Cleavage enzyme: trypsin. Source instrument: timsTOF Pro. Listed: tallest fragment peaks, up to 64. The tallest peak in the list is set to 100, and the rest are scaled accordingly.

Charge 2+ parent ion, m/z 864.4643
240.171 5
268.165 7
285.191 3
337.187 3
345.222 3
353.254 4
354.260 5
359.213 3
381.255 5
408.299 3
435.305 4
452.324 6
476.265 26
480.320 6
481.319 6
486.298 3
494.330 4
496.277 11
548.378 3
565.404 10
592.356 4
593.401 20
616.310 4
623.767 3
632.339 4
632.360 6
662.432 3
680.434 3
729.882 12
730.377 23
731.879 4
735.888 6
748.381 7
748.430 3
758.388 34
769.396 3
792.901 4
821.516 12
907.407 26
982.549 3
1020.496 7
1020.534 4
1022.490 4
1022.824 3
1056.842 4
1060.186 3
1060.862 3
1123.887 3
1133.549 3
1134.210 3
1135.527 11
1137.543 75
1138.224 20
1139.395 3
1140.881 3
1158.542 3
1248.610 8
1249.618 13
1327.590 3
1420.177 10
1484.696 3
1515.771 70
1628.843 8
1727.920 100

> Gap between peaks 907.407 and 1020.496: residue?
The interval measures 113.089 and matches leucine or isoleucine (L/I), residue mass 113.084.

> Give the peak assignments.
* 345.222 = y3 +VAR
* 476.265 = y4 +M
* 632.360 = y6 +GV
* 907.407 = y8 +C(cam)D
* 1020.496 = y9 +L
* 1135.527 = y10 +D
* 1248.610 = y11 +L
* 729.882 = y13(2+) +PI
* 1515.771 = y14 +G
* 758.388 = y14(2+)
* 1628.843 = y15 +L
* 480.320 = b5
* 593.401 = b6 +L
* 821.516 = b8 +DL
* 452.324 = a5
* 1727.920 = precursor
* 268.165 = int(LGP)

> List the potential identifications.
VLGPILDLC(cam)DGVMVAR, very high, 99%

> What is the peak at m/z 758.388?
The ion y14(2+) accounts for m/z 758.388: the last 14 residues (GPILDLCDGVMVAR), charge 2+.